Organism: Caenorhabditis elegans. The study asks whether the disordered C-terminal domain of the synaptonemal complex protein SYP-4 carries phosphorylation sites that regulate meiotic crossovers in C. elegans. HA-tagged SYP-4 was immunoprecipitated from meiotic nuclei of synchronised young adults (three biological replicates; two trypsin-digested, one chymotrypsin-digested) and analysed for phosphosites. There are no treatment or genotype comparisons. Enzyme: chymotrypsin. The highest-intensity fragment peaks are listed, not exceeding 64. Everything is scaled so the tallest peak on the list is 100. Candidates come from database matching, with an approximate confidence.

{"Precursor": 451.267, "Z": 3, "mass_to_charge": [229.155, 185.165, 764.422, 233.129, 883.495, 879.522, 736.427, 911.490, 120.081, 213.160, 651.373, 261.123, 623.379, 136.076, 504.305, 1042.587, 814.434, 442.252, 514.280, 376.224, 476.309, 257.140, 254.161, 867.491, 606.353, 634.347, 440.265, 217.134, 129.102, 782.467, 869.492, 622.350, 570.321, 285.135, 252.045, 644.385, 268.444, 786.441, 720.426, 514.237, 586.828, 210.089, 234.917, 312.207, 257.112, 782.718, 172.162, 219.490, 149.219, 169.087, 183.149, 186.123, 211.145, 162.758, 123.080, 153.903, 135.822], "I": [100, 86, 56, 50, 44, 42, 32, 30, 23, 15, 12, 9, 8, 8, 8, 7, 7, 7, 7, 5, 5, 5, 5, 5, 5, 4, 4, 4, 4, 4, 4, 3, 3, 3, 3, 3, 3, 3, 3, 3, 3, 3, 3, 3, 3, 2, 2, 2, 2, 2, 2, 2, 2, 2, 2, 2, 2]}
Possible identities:
1. LVPYPRIHFPL, almost certain
Modified residues: none
Molecular formula: C68H102N16O13
Theoretical neutral mass: 1350.7812 Da
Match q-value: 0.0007
Neutral mass: 1350.779 Da
Peptide ends: one end was not made by the enzyme
Order not shown by the fragments: L1-V2, R6-H8, P10-L11
Annotation:
- y2, 229.155
- a2, 185.165
- int PYPRIH, 764.422
- int PY-CO, 233.129
- y7, 879.522
- immonium F, 120.081
- b2, 213.160
- int PRIHF, 651.373
- int PY, 261.123
- immonium Y, 136.076
- int PRIH, 504.305
- y8, 1042.587
- int PYPR, 514.280
- y3, 376.224
- int HF-CO, 257.140
- int PR, 254.161
- y7(2+), 440.265
- y6, 782.467
- int HF, 285.135
- y2-H2O, 211.145